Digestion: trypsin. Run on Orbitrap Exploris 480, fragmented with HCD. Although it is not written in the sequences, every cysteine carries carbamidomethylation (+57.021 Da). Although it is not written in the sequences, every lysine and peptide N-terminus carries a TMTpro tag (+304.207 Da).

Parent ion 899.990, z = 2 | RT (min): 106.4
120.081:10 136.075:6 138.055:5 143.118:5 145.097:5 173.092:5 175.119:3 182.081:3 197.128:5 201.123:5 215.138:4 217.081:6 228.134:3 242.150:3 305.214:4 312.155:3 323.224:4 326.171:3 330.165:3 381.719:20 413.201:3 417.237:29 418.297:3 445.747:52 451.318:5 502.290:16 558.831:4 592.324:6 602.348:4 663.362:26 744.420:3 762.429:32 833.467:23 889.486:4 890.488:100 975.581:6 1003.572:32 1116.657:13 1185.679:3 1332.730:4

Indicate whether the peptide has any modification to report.
Nope.

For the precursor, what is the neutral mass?
1797.965 Da, which is the difference m/z − 1.00728 multiplied by 2.

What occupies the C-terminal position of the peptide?
Tyrosine, i.e. Y.

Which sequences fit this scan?
1. GTEAVAGILSEITAY: 99%

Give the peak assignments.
[(136.075, "Y immonium"), (145.097, "int. TA-CO"), (173.092, "int. TA"), (182.081, "y1"), (197.128, "int. IT-H2O"), (201.123, "int. LS"), (215.138, "int. IT"), (217.081, "int. SE"), (228.134, "int. VAG"), (242.150, "int. AVA"), (305.214, "whole tag"), (312.155, "int. LSE-H2O"), (330.165, "int. LSE"), (592.324, "b3"), (663.362, "b4"), (744.420, "b5-H2O"), (762.429, "b5"), (833.467, "b6"), (890.488, "b7"), (975.581, "a8"), (1003.572, "b8"), (1116.657, "b9"), (1185.679, "b10-H2O"), (1332.730, "b11")]